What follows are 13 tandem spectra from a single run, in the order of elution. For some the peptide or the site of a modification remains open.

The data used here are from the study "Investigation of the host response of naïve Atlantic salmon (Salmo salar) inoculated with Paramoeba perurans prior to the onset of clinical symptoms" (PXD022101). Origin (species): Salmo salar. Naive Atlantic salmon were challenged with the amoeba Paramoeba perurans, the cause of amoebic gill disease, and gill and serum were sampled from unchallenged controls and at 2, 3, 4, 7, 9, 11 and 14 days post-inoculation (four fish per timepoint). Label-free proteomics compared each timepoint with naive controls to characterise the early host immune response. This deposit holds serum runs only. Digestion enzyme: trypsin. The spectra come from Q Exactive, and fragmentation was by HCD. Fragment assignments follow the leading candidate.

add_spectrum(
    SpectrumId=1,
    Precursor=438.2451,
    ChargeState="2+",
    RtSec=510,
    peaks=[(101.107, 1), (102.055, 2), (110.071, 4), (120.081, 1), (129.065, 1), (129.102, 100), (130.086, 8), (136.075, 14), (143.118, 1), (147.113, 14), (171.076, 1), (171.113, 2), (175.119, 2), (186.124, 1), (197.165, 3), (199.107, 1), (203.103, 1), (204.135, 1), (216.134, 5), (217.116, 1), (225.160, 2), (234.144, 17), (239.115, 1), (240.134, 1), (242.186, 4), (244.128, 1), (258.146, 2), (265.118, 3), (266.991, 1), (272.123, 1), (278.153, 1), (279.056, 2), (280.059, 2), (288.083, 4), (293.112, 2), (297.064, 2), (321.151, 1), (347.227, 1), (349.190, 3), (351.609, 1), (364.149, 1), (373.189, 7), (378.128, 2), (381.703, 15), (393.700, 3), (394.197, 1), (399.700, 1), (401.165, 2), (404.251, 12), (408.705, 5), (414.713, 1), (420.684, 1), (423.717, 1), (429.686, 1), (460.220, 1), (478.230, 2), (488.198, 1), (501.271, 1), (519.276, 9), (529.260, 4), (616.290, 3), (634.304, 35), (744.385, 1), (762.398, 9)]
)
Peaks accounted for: 147.11 (y1 +K), 234.14 (y2 +S), 347.23 (y3 +I), 404.25 (y4 +G), 519.28 (y5 +N[Deamidated]), 634.30 (y6 +D), 762.40 (y7 +K), 381.70 (y7++), 242.19 (b2 +LK), 529.26 (b5 +DN[Deamidated]G), 129.10 (y1-H2O), 130.09 (y1-NH3), 216.13 (y2-H2O), 217.12 (y2-NH3), 501.27 (y5-H2O), 616.29 (y6-H2O), 744.39 (y7-H2O), 373.19 (y7-NH3++), 225.16 (b2-NH3), 143.12 (internal-GI-CO), 171.11 (internal-GI), 240.13 (internal-GIS-H2O), 244.13 (internal-KD), 258.15 (internal-GIS), 288.08 (internal-DN[Deamidated]G), 401.17 (internal-DN[Deamidated]GI), 101.11 (Imm-K)
Candidate: LKDN[Deamidated]GISK, high

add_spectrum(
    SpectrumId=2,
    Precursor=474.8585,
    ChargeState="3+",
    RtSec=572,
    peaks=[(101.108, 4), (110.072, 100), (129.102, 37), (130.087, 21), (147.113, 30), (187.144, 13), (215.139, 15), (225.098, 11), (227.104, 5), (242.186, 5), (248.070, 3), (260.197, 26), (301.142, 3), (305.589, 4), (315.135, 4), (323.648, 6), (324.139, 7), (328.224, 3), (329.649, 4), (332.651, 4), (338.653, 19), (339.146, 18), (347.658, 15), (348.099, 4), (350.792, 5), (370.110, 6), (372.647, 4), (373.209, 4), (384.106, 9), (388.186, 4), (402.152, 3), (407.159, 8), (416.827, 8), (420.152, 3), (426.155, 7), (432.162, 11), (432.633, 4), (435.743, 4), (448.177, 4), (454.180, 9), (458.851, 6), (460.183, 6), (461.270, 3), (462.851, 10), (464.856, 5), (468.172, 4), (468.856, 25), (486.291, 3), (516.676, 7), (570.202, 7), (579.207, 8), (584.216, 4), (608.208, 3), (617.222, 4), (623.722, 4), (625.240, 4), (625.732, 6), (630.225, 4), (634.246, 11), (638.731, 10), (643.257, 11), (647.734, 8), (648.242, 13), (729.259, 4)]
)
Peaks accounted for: 147.11 (y1 +K), 373.21 (y3 +PE), 643.26 (y11++), 225.10 (b2 +HS), 384.11 (b6++), 432.63 (b7++ +P), 638.73 (b11++), 129.10 (y1-H2O), 130.09 (y1-NH3), 634.25 (y11-H2O++), 516.68 (b9-H2O++), 630.23 (b11-NH3++), 468.86 (precursor-H2O+++), 101.11 (Imm-K), 110.07 (Imm-H)
Candidate: HSC[Carbamidomethyl]NTEPVSPEK, carrying a calcium ion in place of two protons (+37.947 Da) at an undetermined site, fairly high

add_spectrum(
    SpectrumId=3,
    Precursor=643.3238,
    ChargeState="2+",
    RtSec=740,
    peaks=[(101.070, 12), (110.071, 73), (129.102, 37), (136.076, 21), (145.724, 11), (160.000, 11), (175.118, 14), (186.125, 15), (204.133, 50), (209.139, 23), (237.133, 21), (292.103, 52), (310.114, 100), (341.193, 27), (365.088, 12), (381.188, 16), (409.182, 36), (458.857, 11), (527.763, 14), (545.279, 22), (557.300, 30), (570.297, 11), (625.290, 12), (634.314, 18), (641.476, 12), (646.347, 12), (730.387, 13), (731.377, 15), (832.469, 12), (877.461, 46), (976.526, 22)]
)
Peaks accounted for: 204.13 (y2 +GK), 341.19 (y3 +H), 545.28 (y5 +GF), 730.39 (y6 +K[Carbamidomethyl]), 877.46 (y7 +F), 976.53 (y8 +V), 557.30 (y9++ +H), 310.11 (b3 +GDH), 409.18 (b4 +V), 129.10 (y1-H2O), 186.13 (y2-H2O), 292.10 (b3-H2O), 381.19 (a4), 634.31 (precursor-H2O++), 209.14 (internal-HV-CO), 237.13 (internal-HV), 110.07 (Imm-H)
Candidate: GDHVFK[Carbamidomethyl]GFHGK, medium

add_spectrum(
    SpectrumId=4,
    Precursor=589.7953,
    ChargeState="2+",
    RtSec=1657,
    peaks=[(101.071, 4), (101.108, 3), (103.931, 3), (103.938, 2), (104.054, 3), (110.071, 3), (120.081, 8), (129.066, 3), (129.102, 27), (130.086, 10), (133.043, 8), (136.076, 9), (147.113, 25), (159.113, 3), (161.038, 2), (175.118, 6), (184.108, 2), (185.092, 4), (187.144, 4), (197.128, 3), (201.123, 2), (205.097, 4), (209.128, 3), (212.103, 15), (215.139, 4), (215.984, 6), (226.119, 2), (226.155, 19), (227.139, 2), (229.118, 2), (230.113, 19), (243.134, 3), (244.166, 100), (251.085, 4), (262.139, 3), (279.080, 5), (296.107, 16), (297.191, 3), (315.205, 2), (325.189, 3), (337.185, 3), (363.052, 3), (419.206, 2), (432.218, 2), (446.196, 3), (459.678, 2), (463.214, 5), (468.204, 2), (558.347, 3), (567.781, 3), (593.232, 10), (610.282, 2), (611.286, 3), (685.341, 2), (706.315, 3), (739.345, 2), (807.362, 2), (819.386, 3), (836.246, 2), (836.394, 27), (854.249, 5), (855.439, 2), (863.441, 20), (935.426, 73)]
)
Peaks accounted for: 147.11 (y1 +K), 244.17 (y2 +P), 739.35 (y6), 836.39 (y7 +P), 129.07 (b2 +GA), 230.11 (b3 +T), 935.43 (b9), 129.10 (y1-H2O), 130.09 (y1-NH3), 226.16 (y2-H2O), 227.14 (y2-NH3), 212.10 (b3-H2O), 325.19 (b4-H2O), 101.07 (a2), 187.14 (internal-TL-CO), 197.13 (internal-TL-H2O), 215.14 (internal-TL), 593.23 (internal-PMVQD[Cation:Na]), 101.11 (Imm-K), 104.05 (Imm-M)
Candidate: GATLPMVQDPK, carrying a sodium ion in place of a proton (+21.982 Da) at an undetermined site, fairly high

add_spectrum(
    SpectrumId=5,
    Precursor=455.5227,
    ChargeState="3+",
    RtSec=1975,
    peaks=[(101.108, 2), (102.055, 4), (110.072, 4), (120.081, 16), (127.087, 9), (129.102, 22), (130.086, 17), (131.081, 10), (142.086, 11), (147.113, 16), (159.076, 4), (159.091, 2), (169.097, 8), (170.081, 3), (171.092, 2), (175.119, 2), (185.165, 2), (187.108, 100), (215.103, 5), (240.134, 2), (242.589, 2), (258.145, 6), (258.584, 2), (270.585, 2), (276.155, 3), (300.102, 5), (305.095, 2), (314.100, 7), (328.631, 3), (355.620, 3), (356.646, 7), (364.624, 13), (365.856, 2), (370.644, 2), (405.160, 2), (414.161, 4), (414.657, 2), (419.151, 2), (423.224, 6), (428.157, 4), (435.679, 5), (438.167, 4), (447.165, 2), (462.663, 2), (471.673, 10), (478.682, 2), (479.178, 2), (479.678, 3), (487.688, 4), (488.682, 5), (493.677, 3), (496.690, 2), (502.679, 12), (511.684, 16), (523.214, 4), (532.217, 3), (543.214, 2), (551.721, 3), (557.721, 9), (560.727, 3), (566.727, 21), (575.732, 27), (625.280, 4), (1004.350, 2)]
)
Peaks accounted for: 147.11 (y1 +K), 276.16 (y2 +E), 423.22 (y3 +F), 625.28 (y5 +SD), 532.22 (y9++), 575.73 (y10++ +S), 215.10 (b2 +DV), 129.10 (y1-H2O), 130.09 (y1-NH3), 258.15 (y2-H2O), 487.69 (y8-H2O++), 523.21 (y9-H2O++), 566.73 (y10-H2O++), 187.11 (a2), 131.08 (internal-SA-CO), 159.08 (internal-SA), 479.18 (internal-SDFE), 101.11 (Imm-K), 102.06 (Imm-E), 120.08 (Imm-F)
Candidate: DVSASEISDFEK + a calcium ion in place of two protons (+37.947 Da) (site open), fairly high

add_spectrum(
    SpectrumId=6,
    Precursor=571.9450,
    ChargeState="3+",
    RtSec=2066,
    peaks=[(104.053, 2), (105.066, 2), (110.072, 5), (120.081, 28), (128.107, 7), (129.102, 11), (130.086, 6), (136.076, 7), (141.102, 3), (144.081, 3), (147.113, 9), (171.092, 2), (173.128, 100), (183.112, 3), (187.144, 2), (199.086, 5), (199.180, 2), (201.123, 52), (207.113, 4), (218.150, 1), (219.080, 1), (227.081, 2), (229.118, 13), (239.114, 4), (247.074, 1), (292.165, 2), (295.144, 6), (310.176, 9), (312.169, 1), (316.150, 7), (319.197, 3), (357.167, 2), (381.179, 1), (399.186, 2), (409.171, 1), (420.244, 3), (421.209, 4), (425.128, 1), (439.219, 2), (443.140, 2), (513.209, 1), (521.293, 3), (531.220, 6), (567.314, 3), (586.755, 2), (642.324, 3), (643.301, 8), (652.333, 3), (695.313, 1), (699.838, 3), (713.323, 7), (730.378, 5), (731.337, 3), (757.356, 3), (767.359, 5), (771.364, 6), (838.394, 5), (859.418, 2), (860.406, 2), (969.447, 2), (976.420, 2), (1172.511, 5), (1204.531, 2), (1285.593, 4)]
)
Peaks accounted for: 147.11 (y1 +K), 310.18 (y2 +Y), 439.22 (y3 +E), 567.31 (y4 +K), 730.38 (y5 +Y), 859.42 (y6 +E), 1172.51 (y9 +D[Dehydrated]DT), 586.76 (y9++), 1285.59 (y10 +L), 643.30 (y10++), 699.84 (y11++ +L), 757.36 (y12++ +D), 201.12 (b2 +SI), 316.15 (b3 +D), 129.10 (y1-H2O), 130.09 (y1-NH3), 292.17 (y2-H2O), 421.21 (y3-H2O), 183.11 (b2-H2O), 173.13 (a2), 229.12 (internal-ID), 443.14 (internal-D[Dehydrated]DTE), 136.08 (Imm-Y)
Candidate: SIDLLD[Dehydrated]DTEYKEYK, low; alternatively SIDLLDD[Dehydrated]TEYKEYK, very low; alternatively SIDLLDDT[Dehydrated]EYKEYK, very low
Positional isomers that this scan does not fully resolve.

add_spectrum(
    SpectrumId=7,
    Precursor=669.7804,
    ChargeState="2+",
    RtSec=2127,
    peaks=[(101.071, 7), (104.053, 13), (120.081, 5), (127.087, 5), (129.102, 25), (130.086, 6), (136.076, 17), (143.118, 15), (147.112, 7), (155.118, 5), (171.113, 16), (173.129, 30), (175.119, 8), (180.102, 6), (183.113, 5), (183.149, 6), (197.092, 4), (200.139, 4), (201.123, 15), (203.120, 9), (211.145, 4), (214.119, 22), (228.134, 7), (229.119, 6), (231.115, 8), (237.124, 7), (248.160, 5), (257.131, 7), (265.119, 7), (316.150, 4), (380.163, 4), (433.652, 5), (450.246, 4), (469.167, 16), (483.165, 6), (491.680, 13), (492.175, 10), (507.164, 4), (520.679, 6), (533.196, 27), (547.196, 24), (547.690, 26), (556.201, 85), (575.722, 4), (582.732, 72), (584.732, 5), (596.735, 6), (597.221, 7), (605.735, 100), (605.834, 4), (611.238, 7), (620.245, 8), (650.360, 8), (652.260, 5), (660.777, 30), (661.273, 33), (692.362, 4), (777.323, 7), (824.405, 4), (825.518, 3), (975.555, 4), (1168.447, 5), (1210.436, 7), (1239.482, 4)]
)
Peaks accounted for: nothing assigned
Candidate: none found

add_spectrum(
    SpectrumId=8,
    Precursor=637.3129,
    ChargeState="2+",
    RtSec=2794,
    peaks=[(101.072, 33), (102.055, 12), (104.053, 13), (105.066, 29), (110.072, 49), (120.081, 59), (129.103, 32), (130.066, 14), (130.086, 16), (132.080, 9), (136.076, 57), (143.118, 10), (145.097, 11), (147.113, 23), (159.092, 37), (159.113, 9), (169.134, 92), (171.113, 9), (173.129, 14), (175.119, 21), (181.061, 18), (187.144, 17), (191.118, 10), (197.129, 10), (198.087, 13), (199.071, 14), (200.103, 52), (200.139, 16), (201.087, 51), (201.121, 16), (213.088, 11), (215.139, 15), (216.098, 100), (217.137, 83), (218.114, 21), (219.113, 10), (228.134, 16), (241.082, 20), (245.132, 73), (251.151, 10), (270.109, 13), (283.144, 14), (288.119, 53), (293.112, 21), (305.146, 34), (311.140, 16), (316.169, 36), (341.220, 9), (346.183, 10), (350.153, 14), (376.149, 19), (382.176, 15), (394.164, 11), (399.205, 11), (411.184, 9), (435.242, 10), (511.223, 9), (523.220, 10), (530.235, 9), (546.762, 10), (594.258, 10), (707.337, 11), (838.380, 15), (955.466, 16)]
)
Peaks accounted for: 218.11 (y2 +QA), 305.15 (y3 +S), 245.13 (b2 +LM), 316.17 (b3 +A), 200.10 (y2-H2O), 201.09 (y2-NH3), 288.12 (y3-NH3), 838.38 (b7-H2O), 217.14 (a2), 350.15 (internal-MAF), 376.15 (internal-YET-H2O), 382.18 (internal-AFY), 394.16 (internal-YET), 101.07 (Imm-Q), 102.06 (Imm-E), 104.05 (Imm-M), 120.08 (Imm-F), 136.08 (Imm-Y)
Candidate: LMAFYETISQA, low

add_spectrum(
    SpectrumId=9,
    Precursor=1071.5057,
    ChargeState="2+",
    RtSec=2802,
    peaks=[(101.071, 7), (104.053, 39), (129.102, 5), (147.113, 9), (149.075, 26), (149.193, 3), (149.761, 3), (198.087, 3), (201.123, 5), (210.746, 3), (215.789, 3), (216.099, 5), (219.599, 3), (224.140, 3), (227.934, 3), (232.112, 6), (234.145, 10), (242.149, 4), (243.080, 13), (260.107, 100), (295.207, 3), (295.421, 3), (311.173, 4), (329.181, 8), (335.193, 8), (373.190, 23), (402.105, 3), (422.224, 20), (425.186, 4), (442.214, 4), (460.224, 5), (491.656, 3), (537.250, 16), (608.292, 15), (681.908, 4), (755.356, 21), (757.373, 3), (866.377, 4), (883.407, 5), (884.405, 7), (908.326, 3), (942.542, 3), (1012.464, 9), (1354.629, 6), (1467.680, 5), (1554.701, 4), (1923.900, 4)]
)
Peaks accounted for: 147.11 (y1 +K), 234.15 (y2 +S), 335.19 (y3 +T), 422.22 (y4 +S), 537.25 (y5 +D), 608.29 (y6 +A), 755.36 (y7 +F), 884.41 (y8 +Q[Deamidated]), 1012.46 (y9 +Q), 1354.63 (y12 +DNL), 1467.68 (y13 +L), 1554.70 (y14 +S), 260.11 (b2 +MQ), 373.19 (b3 +L), 460.22 (b4 +S), 129.10 (y1-H2O), 866.38 (y8-H2O), 243.08 (b2-NH3), 442.21 (b4-H2O), 232.11 (a2), 198.09 (internal-SQ-H2O), 201.12 (internal-LS), 216.10 (internal-SQ), 242.15 (internal-QL), 311.17 (internal-QLS-H2O), 329.18 (internal-QLS), 101.07 (Imm-Q), 104.05 (Imm-M)
Candidate: MQLSQSLDNLQQ[Deamidated]FADSTSK, fairly high

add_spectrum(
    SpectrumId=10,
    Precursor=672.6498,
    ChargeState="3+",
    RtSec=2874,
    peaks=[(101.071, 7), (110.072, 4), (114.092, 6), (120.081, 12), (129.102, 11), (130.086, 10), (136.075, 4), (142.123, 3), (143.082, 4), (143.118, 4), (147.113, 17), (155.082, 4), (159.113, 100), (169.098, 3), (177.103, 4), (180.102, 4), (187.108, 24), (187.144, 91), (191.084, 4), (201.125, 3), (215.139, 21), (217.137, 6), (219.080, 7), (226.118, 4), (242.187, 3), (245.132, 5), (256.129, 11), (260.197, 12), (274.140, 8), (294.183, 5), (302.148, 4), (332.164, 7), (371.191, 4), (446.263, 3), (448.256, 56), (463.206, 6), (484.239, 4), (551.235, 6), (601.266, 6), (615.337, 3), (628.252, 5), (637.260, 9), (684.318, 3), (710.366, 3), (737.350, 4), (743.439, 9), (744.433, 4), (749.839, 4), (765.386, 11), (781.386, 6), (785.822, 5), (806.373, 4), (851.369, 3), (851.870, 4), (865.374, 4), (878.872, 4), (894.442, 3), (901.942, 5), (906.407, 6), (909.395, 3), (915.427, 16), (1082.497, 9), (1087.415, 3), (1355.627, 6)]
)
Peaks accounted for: 147.11 (y1 +K), 260.20 (y2 +I), 446.26 (y4 +GE), 743.44 (y7 +PTV), 684.32 (y13++), 749.84 (y14++ +M), 806.37 (y15++ +I), 915.43 (y17++ +SM), 187.11 (b2 +SV), 274.14 (b3 +S), 129.10 (y1-H2O), 130.09 (y1-NH3), 242.19 (y2-H2O), 906.41 (y17-H2O++), 169.10 (b2-H2O), 256.13 (b3-H2O), 159.11 (a2), 332.16 (internal-SMI), 463.21 (internal-SMIM), 484.24 (internal-PTVGE)
Candidate: SVSMIMLVSDGDPTVGEIK and a calcium ion in place of two protons (+37.947 Da), position not fixed by the fragments, fairly high

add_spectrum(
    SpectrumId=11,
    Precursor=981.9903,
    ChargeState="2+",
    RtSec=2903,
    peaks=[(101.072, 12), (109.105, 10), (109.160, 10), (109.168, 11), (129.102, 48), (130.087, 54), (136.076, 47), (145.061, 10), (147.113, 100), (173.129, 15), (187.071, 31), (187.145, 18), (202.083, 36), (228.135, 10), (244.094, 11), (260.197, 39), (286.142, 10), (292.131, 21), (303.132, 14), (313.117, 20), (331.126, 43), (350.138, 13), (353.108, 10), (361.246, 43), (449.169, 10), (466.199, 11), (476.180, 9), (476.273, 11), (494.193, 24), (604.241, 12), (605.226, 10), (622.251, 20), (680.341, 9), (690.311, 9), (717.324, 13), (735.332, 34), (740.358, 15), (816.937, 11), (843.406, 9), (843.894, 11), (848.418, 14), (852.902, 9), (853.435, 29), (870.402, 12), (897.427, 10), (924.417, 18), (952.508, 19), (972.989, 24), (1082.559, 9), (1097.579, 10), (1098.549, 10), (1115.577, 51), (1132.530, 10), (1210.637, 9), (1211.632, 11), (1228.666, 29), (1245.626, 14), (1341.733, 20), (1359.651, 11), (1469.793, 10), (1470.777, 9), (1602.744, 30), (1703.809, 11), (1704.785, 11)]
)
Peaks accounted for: nothing assigned
Candidate: unassigned

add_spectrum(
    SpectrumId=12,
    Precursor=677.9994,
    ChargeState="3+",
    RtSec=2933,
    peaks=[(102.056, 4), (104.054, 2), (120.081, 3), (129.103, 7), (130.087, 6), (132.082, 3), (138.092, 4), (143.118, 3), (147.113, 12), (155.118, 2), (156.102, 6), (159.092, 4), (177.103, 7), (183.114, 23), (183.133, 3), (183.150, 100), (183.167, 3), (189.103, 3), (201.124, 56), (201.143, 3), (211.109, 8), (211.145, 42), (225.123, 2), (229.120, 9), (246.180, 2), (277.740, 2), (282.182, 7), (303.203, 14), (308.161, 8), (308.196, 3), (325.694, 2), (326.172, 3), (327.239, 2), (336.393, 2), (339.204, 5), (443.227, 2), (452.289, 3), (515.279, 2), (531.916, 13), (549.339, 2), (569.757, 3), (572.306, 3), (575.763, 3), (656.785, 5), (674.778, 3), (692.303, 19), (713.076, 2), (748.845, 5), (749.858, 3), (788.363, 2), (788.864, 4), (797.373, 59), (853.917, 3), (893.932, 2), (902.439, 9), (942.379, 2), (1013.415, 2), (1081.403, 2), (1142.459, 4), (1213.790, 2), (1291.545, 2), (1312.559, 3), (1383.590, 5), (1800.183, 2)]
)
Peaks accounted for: nothing assigned
Candidate: unassigned

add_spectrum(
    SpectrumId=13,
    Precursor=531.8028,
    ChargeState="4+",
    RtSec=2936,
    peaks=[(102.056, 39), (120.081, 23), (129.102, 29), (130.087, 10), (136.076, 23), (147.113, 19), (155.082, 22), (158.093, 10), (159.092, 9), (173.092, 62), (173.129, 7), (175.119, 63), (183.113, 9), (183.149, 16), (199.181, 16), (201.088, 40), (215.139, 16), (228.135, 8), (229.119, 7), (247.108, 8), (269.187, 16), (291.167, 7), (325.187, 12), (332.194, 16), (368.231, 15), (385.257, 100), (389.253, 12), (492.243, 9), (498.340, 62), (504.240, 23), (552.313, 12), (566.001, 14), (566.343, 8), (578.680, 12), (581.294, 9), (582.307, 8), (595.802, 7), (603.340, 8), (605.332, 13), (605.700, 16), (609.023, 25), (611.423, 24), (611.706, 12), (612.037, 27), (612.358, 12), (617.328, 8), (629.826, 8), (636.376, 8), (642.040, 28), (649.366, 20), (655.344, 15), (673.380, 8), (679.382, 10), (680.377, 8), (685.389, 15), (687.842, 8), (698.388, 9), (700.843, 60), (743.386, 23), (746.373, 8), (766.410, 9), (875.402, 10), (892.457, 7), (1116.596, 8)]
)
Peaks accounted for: 175.12 (y1 +R), 385.26 (y3 +PI), 498.34 (y4 +I), 611.42 (y5 +I), 609.02 (y15+++), 642.04 (y16+++ +V), 201.09 (b2 +AE), 158.09 (y1-NH3), 368.23 (y3-NH3), 173.09 (a2), 228.14 (internal-NI), 229.12 (internal-EV), 325.19 (internal-PNI), 102.06 (Imm-E)
Candidate: AEVELC[Carbamidomethyl]RPLVPNIIIPIR and a sodium ion in place of a proton (+21.982 Da), position not fixed by the fragments, low